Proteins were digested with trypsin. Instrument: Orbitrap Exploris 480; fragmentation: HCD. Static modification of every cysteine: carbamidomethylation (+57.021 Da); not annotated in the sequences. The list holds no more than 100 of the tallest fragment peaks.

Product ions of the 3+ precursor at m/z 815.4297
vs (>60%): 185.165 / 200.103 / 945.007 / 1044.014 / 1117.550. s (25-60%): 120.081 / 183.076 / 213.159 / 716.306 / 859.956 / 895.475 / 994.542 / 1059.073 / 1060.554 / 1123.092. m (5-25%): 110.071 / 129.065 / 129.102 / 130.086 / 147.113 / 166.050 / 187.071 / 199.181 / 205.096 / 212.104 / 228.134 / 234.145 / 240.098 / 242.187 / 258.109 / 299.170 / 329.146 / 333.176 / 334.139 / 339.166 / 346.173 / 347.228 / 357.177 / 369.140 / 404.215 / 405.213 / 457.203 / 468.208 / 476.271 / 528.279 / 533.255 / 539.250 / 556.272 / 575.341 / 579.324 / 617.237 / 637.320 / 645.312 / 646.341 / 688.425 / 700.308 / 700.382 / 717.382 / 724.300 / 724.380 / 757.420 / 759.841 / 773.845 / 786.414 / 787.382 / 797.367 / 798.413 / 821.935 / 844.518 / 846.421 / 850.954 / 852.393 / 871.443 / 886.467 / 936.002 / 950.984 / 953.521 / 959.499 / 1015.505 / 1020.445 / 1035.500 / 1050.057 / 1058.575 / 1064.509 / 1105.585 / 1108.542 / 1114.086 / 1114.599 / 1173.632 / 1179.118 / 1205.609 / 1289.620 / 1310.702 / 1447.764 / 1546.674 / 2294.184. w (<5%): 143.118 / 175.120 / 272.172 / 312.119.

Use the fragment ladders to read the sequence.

Neutral mass 2443.267 Da (precursor m/z 815.4297, 3+).

y series from the C-terminal end, starting value H2O + H+ (19.018):
y1 147.113: +128.095 = K
y ion 333.176: +186.063 = a mass that would fit W, or A + D, or E + G
y ion 404.215: +71.039 = A
y ion 533.255: +129.040 = E
y ion 646.341: +113.086 = L/I
y ion 717.382: +71.041 = A
y ion 846.421: +129.039 = E
y ion 959.499: +113.078 = L/I
y ion 1060.554: +101.055 = T
y ion 1173.632: +113.078 = L/I
y ion 1310.702: +137.070 = H
y ion 1447.764: +137.062 = H
Delta (MH+ - last y): 996.51 = unidentified residues

b series, read from the N-terminus, beginning at a proton (1.007):
b2 200.103: +199.096 = a mass that would fit A + Q
b3 329.146: +129.043 = E
b4 457.203: +128.057 = Q
b5 556.272: +99.069 = V

Joining the ladders at b 556.272 and y 1447.764: 441.25 = unidentified residues

What the steps support is [199.096 Da]EQV[441.25 Da]HHLTLEALEA[186.063 Da]K; they leave the rest open. Any L could be I.

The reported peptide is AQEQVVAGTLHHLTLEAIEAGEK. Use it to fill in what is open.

199.096: AQ, 199.096 by calculation
441.25: VAGTL, 441.259 by calculation
186.063: GE, 186.064 by calculation
Peptide mass: 2443.271 Da (calculated).

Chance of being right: 0.99
Annotation:
m/z 110.071: imm H
m/z 129.065: int(AG)
m/z 129.102: y1-18
m/z 130.086: y1-17
m/z 147.113: y1
m/z 183.076: b2-17
m/z 187.071: int(GE)
m/z 200.103: b2
m/z 228.134: int(QV)
m/z 240.098: int(QE-18)
m/z 258.109: int(QE)
m/z 312.119: b3-17
m/z 329.146: b3
m/z 333.176: y3
m/z 339.166: int(EQV-18)
m/z 357.177: int(EQV)
m/z 404.215: y4
m/z 457.203: b4
m/z 528.279: a5
m/z 533.255: y5
m/z 539.250: b5-17
m/z 556.272: b5
m/z 646.341: y6
m/z 717.382: y7
m/z 724.380: y13^2+
m/z 846.421: y8
m/z 850.954: y16-18^2+
m/z 859.956: y16^2+
m/z 886.467: y17-18^2+
m/z 895.475: y17^2+
m/z 936.002: y18-18^2+
m/z 945.007: y18^2+
m/z 959.499: y9
m/z 994.542: y19^2+
m/z 1050.057: y20-17^2+
m/z 1058.575: y20^2+
m/z 1059.073: y20^2+ isotope
m/z 1060.554: y10
m/z 1114.086: y21-18^2+
m/z 1117.550: b11-17
m/z 1123.092: y21^2+
m/z 1173.632: y11
m/z 1310.702: y12
m/z 1447.764: y13
Apparently also in the isolation window: VLFGEEEEQRQQEGVIVELSK/3 at m/z 816.08, with b2 213.159, y2 234.145, y3 347.228, y4 476.271, y5 575.341, y6 688.425, y8 844.518